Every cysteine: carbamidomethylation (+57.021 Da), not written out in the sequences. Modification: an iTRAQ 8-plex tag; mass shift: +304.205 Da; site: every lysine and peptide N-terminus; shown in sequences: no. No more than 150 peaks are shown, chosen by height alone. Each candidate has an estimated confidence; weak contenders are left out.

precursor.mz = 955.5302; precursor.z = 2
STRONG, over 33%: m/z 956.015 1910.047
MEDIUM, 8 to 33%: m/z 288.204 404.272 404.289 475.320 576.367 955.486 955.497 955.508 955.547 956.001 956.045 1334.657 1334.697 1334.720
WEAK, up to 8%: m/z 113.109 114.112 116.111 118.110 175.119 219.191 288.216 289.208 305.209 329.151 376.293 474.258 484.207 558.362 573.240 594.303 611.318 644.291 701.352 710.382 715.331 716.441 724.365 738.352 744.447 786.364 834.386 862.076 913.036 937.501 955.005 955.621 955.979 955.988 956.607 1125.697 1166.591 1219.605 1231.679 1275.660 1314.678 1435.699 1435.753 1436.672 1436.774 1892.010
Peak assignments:
m/z 1910.047: parent+
m/z 288.204: y2+
m/z 576.367: b3+
m/z 475.320: b2+
m/z 1334.697: y12+
m/z 404.289: b1+
m/z 116.111: tag reporter
m/z 611.318: y5+
m/z 558.362: b3-H2O+
m/z 1436.774: b11+
m/z 376.293: a1+
m/z 113.109: tag reporter
m/z 710.382: y6+
m/z 1435.753: y13+
m/z 114.112: tag reporter
m/z 118.110: tag reporter
m/z 175.119: y1+
m/z 1166.591: y10+
m/z 1219.605: y11-H2O+
m/z 474.258: y4+
m/z 594.303: y5-NH3+
m/z 289.208: y2+ isotope
m/z 744.447: b5+
Ranking:
1. VATPAQAQEVHADLR - very strong, 99%
PTMs: only the fixed ones
Elemental formula: C75[13C]7H136N25[15N]O26
Calculated monoisotopic mass: 1909.0324 Da
Mass error: +7.0 ppm
Intensity explained: 44%
Cleavages seen: 9 of 14
Measured neutral mass: 1909.046 Da
Order not shown by the fragments: P4-A5, Q6-E9, A12-D13

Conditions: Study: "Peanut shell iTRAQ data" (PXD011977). Sample from Arachis hypogaea. Sample conditions: run type: fraction series; material: shell; extract: high-pH reversed-phase peptide fraction; itraq channels: mixed treatment conditions. The sample was digested using trypsin. Acquired on TripleTOF 5600.